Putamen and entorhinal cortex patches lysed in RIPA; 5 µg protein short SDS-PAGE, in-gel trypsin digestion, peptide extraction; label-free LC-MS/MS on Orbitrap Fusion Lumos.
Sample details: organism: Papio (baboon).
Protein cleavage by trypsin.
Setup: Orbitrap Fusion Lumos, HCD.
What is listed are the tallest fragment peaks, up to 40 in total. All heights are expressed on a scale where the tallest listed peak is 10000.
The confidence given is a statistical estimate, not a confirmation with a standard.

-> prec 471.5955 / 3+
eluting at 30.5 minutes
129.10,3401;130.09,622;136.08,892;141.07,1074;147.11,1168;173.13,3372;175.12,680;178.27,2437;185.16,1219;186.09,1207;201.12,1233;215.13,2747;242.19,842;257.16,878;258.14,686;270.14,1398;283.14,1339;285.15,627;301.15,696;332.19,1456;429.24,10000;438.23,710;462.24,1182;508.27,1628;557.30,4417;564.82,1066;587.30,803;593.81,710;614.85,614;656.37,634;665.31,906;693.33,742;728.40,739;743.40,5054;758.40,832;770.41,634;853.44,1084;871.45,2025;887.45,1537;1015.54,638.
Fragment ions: y1-H2O (129.10), y1-NH3 (130.09), y1 (147.11), b3 (186.09), y4^2 (215.13), int(LK) (242.19), y2-H2O (257.16), y2-NH3 (258.14), int(PGQ) (283.14), b4 (285.15), y3 (332.19), y4 (429.24), y9^2 (508.27), y10^2 (564.82), y7 (758.40), b8 (770.41), b9-H2O (853.44), b9 (871.45), y8 (887.45), y9 (1015.54)
Putative peptide: GGAVLKEDTLPGQK (99%)
Modified residues: none | Elemental formula: C61H105N17O21 | Calculated mass: 1411.7671 Da | Error: -1.7 ppm | Explained intensity: 54% | Protein match: Basigin (BSG, A0A8I5NL30) | Measured neutral mass: 1411.765 Da | Order not fixed by the main ion series: G1-A3, G12-Q13